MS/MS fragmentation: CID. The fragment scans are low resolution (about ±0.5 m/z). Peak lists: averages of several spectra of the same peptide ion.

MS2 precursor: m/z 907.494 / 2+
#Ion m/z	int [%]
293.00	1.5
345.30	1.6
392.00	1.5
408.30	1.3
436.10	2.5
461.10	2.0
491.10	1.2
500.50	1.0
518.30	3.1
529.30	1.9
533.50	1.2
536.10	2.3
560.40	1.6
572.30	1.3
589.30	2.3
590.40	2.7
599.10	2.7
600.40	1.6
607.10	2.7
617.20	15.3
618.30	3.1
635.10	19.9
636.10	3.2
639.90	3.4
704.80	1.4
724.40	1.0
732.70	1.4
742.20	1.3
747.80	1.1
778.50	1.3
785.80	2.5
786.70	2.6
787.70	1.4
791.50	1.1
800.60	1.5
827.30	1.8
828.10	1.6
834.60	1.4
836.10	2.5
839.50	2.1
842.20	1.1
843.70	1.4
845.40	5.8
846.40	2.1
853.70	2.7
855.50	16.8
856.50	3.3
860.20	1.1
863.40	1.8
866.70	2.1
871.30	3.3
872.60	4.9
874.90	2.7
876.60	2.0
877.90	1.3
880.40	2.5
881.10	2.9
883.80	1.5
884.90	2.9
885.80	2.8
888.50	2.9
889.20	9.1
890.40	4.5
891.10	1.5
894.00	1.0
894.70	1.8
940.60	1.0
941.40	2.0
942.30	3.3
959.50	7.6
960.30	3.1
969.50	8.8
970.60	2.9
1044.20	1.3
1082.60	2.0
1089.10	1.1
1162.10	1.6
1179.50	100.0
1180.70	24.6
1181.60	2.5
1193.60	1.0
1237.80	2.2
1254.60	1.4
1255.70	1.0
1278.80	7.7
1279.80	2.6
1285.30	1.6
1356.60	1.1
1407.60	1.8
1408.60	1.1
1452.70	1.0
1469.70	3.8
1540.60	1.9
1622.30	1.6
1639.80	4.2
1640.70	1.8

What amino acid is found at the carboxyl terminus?
Arginine (R).

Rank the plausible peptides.
GSVYEVPLNPTQALAVR, 99%

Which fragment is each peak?
b5-H2O 518.30; b5 536.10; y11^2+ 590.40; b6-H2O 617.20; b6-H2O isotope 618.30; b6 635.10; b6 isotope 636.10; y12^2+ 639.90; y14^2+ 785.80; b8 845.40; b8 isotope 846.40; y8 855.50; y8 isotope 856.50; b9 959.50; y9 969.50; y9 isotope 970.60; y10 1082.60; y11 1179.50; y11 isotope 1180.70; y12 1278.80; y12 isotope 1279.80; b14 1469.70; b16 1639.80; b16 isotope 1640.70

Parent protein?
Myosin-1 (myo1, Q9Y7Z8), residues 360 to 376.

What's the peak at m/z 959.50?
Peak m/z 959.50 -> b9: the first 9 residues (GSVYEVPLN), charge 1+.

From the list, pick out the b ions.
b5, b6, b8, b9, b14 and b16.